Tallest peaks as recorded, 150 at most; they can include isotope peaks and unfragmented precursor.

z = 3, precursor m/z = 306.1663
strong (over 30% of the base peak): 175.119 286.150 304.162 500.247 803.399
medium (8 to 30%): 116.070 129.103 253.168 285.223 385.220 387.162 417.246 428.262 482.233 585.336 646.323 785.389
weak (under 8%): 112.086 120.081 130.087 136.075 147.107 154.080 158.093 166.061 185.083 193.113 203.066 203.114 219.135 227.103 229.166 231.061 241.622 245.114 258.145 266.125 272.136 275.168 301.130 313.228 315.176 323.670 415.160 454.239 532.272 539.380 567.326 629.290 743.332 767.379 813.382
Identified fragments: nothing assigned
First choice: unknown
Precursor neutral mass: 915.477 Da

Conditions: Digestion: trypsin.